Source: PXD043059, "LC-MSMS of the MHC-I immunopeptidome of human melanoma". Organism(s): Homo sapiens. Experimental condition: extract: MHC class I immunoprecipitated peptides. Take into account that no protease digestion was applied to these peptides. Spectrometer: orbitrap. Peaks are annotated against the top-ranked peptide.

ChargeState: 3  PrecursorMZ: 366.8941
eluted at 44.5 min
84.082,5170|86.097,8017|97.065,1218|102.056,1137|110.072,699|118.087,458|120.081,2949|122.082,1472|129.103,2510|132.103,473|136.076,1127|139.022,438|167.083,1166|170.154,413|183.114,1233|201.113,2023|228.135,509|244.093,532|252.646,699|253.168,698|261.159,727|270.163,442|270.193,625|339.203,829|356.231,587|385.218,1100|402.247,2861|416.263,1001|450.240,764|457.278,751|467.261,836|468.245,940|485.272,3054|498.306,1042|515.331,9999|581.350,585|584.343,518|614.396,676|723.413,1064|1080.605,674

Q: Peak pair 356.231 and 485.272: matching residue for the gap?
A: The gap is 129.041, which matches glutamate (E), residue mass 129.043.

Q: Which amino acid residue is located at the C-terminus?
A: Valine, symbol V.

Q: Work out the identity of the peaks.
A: immonium K-NH3 = 84.082 | immonium L/I = 86.097 | immonium E = 102.056 | y1 = 118.087 | y2-H2O = 228.135 | internal NE = 244.093 | internal IR = 270.193 | b3-NH3 = 339.203 | b3 = 356.231 | y3-NH3 = 385.218 | y3 = 402.247 | a4 = 457.278 | b4-H2O = 467.261 | b4-NH3 = 468.245 | b4 = 485.272 | y4-NH3 = 498.306 | y4 = 515.331 | b5 = 584.343 | y5 = 614.396

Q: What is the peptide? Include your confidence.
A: KLNEVIRQV
Estimated confidence: 99%

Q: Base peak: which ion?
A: The m/z 515.331 peak is y4, meaning the last 4 residues (IRQV), charge 1+.